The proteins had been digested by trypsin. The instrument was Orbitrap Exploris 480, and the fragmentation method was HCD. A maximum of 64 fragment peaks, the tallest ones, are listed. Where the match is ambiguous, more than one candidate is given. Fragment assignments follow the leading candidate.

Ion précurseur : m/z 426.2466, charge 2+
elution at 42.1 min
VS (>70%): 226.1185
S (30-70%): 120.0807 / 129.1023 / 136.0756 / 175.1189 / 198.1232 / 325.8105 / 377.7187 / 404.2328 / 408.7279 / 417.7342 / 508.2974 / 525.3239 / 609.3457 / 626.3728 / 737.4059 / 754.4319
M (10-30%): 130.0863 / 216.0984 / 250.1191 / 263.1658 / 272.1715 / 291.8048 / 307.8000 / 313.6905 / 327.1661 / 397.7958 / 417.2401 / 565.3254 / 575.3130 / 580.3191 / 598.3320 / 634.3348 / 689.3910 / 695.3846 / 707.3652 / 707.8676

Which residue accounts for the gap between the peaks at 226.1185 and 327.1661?
gap=101.0476; residue=threonine (T); residue mass=101.0477

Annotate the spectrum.
175.1189 [y1+ +R]; 272.1715 [y2+ +P]; 525.3239 [y4+ +PR]; 263.1658 [y4++]; 626.3728 [y5+ +T]; 313.6905 [y5++]; 754.4319 [y6+ +Q]; 377.7187 [y6++]; 226.1185 [b2+ +PQ]; 327.1661 [b3+ +T]; 580.3191 [b5+ +PR]; 508.2974 [y4-NH3+]; 609.3457 [y5-NH3+]; 737.4059 [y6-NH3+]; 198.1232 [a2+]; 417.2401 [prec-H2O++]; 417.7342 [prec-NH3++]

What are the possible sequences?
{"PQTPRPR": "high, 98%"}